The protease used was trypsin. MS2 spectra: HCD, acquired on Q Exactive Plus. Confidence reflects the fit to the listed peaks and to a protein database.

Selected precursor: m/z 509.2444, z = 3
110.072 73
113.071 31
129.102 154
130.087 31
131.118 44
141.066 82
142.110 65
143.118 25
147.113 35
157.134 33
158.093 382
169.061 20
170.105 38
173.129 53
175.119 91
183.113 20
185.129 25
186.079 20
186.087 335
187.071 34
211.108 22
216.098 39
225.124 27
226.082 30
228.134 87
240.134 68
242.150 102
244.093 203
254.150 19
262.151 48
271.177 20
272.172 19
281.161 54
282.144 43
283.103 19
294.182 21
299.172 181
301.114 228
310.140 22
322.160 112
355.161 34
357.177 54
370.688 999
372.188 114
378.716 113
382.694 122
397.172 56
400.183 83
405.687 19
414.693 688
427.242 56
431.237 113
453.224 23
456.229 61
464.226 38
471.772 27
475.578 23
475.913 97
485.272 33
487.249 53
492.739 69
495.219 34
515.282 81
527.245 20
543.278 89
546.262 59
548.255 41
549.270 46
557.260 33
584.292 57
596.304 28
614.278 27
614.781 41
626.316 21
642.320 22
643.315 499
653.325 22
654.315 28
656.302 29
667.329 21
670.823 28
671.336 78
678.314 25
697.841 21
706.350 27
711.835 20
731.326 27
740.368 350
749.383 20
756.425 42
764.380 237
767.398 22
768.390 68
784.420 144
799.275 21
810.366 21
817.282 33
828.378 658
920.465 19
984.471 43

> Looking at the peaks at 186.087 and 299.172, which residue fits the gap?
Peak-to-peak difference 113.085; matches leucine or isoleucine (L/I), residue mass 113.084.

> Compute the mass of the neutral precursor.
It comes to 1524.711 Da, via (m/z − 1.00728) × 3.

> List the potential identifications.
NALNEGVPM(ox)QGHSR
Estimated confidence: confident, 99%
Competing matches: n/a

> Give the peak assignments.
- H immonium, 110.072
- a2+, 158.093
- b2-NH3+, 169.061
- y1+, 175.119
- b2+, 186.087
- internal GVP, 254.150
- y2+, 262.151
- a3+, 271.177
- b3-H2O+, 281.161
- b3-NH3+, 282.144
- internal NEG-H2O, 283.103
- b3+, 299.172
- internal NEG, 301.114
- internal LNE, 357.177
- y7-CH4SO++, 382.694
- internal NEGV, 400.183
- y7-H2O++, 405.687
- y7++, 414.693
- y4+, 456.229
- y8++, 464.226
- y9++, 492.739
- y10-H2O++, 548.255
- y10++, 557.260
- y5+, 584.292
- y11++, 614.278
- y6-CH4SO+, 667.329
- y12++, 670.823
- y6+, 731.326
- y7-CH4SO+, 764.380
- y7-H2O+, 810.366
- y7+, 828.378
- y9-CH4SO+, 920.465
- y9+, 984.471

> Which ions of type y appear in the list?
y1, y2, y4, y5, y6, y7, y8, y9, y10, y11 and y12.